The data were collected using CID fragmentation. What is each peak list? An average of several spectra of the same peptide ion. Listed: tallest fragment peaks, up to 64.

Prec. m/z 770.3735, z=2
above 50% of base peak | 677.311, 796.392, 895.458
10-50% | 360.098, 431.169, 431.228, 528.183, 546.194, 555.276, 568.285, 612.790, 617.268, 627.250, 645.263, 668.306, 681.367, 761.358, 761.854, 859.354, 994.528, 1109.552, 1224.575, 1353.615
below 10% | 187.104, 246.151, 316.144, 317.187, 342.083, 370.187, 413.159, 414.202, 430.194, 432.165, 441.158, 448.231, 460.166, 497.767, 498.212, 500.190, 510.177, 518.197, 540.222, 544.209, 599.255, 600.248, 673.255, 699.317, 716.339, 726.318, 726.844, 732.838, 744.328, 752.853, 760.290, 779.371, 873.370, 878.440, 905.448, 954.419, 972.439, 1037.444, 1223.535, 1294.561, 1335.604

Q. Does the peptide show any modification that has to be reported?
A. No, none.

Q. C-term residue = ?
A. That is arginine (R).

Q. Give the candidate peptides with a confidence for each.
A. SVEDDVVDLHNAAR - near certain

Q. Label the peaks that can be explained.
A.
246.151  y2
317.187  y3
431.228  y4
568.285  y5
681.367  y6
796.392  y7
895.458  y8
448.231  y8^2
994.528  y9
497.767  y9^2
1109.552  y10
555.276  y10^2
1224.575  y11
612.790  y11^2
1353.615  y12
677.311  y12^2
726.844  y13^2
187.104  b2
316.144  b3
431.169  b4
546.194  b5
645.263  b6
744.328  b7
859.354  b8
972.439  b9
1223.535  b11
1294.561  b12
414.202  y4-NH3
779.371  y7-NH3
878.440  y8-NH3
1335.604  y12-H2O
668.306  y12-H2O^2
413.159  b4-H2O
528.183  b5-H2O
627.250  b6-H2O
726.318  b7-H2O
954.419  b9-H2O
518.197  a5
617.268  a6
716.339  a7
761.358  prec-H2O^2
761.854  prec-NH3^2
342.083  int EDD-H2O
360.098  int EDD

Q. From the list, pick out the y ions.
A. y2, y3, y4, y5, y6, y7, y8, y9, y10, y11, y12 and y13.

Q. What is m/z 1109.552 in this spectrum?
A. The ion observed at m/z 1109.552 is y10. It represents the last 10 residues (DVVDLHNAAR), charge 1+.